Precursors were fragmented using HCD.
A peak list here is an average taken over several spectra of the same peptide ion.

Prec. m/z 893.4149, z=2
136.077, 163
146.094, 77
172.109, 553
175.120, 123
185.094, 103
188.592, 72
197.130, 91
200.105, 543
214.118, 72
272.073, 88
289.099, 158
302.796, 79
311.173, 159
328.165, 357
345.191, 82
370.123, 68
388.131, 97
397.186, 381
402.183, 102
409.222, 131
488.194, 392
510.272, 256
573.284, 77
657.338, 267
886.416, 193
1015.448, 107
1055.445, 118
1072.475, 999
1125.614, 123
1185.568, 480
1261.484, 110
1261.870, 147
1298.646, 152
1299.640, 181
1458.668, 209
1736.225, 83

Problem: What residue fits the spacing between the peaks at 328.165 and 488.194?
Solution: That is a gap of 160.029, so it matches cysteine (C) with carbamidomethylation (residue mass 160.031).

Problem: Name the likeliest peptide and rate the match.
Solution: [+57.0215]-AAQC[+57.0215]LLGENDFTSFR [secure]

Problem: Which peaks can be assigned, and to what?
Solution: a(2) = 172.11; y(1) = 175.12; b(2) = 200.11; QC[+57.0215] internal = 289.10; b(3) = 328.17; QC[+57.0215]L internal = 402.18; y(3) = 409.22; b(4) = 488.19; y(4) = 510.27; y(5) = 657.34; y(7) = 886.42; y(8) = 1015.45; y(9)-NH3 = 1055.45; y(9) = 1072.48; y(10) = 1185.57; y(11) = 1298.65; y(11) M+1 = 1299.64; y(12) = 1458.67

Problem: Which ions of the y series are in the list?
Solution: y1, y3, y4, y5, y7, y8, y9, y10, y11 and y12.